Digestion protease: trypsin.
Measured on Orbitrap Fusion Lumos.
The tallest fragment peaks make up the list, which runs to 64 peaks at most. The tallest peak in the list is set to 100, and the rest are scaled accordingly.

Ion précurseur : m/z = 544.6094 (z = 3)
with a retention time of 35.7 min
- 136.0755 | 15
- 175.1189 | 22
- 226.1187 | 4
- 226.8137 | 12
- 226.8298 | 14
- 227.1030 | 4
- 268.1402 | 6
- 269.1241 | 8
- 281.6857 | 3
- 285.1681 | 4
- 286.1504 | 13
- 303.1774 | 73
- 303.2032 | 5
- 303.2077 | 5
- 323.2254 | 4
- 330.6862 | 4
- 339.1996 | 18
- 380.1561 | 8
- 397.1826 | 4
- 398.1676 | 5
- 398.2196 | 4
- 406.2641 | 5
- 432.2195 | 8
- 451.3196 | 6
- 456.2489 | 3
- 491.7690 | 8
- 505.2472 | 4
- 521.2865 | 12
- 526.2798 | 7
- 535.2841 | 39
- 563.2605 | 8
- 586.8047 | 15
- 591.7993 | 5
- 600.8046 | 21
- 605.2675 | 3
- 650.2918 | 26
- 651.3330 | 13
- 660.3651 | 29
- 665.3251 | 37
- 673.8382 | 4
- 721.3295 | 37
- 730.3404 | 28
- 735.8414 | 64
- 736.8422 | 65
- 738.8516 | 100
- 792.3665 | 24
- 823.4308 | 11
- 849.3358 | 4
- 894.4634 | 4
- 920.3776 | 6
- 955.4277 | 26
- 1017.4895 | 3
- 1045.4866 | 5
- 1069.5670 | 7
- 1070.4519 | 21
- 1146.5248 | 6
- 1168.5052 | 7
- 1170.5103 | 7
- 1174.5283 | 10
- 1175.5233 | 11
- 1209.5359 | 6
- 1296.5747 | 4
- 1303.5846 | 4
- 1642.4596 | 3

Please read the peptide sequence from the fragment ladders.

The precursor appears at m/z 544.6094 with charge 3+; its neutral mass is 1630.806 Da.

From a start of water plus a proton (19.018), the y ions read from the C-terminal end:
y1 175.1189: +156.1011 = R
y2 303.1774: +128.0585 = Q
y3 432.2195: +129.0421 = E
y4 563.2605: +131.0410 = M
y5 650.2918: +87.0313 = S
y6 721.3295: +71.0377 = A
y7 792.3665: +71.0370 = A
y8 955.4277: +163.0612 = Y
y9 1070.4519: +115.0242 = D
MH+ exceeds the last y ion by 561.36, corresponding to a gap consistent with R + T, after taking off the terminal +304.21

Series: b; read from: N-terminus; start: a proton (1.007):
b1 406.2641: +405.2568 = T with the terminal +304.21
b? 1069.5670: +663.3029 = unidentified residues

From b 406.2641, y 1070.4519 and the neutral mass: 156.10 = R

So the match is (tmtpro)-TRDYAASMEQR, and its mass works out to 1630.806 Da.

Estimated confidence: very high
Peak identities: 136.0755: imm Y | 175.1189: y1 | 281.6857: b2++ | 285.1681: y2-H2O | 286.1504: y2-NH3 | 303.1774: y2 | 330.6862: b3-NH3++ | 339.1996: b3++ | 406.2641: b1 | 432.2195: y3 | 456.2489: b5++ | 491.7690: b6++ | 526.2798: b7-H2O++ | 535.2841: b7++ | 563.2605: y4 | 591.7993: b8-H2O++ | 600.8046: b8++ | 605.2675: y10-NH3++ | 650.2918: y5 | 660.3651: b3-NH3 | 665.3251: b9++ | 721.3295: y6 | 792.3665: y7 | 823.4308: b4-NH3 | 894.4634: b5-NH3 | 955.4277: y8 | 1069.5670: b7 | 1070.4519: y9 | 1209.5359: y10-NH3